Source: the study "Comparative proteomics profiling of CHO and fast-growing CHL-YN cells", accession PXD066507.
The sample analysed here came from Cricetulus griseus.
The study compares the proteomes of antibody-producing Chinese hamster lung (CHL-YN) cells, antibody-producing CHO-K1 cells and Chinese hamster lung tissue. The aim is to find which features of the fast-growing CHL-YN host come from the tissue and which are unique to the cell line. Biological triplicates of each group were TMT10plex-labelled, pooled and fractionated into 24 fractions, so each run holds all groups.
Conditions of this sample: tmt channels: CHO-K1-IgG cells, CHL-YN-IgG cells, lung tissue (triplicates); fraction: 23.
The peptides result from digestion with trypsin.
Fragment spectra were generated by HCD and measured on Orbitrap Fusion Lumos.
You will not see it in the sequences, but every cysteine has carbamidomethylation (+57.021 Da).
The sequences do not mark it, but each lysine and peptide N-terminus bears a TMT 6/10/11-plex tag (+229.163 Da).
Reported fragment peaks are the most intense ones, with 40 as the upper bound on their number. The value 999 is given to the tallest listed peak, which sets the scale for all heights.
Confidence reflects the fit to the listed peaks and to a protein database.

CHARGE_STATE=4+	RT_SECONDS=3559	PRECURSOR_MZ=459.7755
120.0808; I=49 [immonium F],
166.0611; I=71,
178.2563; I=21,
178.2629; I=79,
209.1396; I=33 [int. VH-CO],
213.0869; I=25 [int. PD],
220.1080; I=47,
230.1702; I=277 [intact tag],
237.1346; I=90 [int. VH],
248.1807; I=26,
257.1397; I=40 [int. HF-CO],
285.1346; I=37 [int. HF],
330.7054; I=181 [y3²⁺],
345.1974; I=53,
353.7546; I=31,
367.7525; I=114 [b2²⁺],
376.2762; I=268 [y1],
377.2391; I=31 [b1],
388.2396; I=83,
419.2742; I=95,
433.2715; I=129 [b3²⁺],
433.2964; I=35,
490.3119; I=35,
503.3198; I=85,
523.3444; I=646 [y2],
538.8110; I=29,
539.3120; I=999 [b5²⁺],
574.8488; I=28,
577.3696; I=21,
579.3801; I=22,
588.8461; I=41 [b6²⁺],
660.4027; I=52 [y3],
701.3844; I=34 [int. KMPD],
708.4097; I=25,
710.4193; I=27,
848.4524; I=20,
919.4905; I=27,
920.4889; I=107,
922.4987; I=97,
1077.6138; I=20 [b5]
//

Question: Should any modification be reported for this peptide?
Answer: Modifications to report: none.

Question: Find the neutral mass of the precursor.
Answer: The m/z less the proton mass (1.00728), all multiplied by 4, is 1835.073 Da.

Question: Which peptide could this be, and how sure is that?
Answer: FKMPDVHFK
Probability: 0.99

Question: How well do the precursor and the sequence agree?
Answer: Referenced to the computed m/z of 459.7757, the error is -0.4 ppm.

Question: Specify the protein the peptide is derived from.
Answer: Neuroblast differentiation-associated protein AHNAK isoform X20 (Ahnak, A0A9J7GVT0), residues 4188 to 4196; number of other genes with the same peptide: 1.

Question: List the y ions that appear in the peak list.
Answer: y1, y2 and y3.

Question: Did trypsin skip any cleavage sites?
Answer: 1 missed: after K2.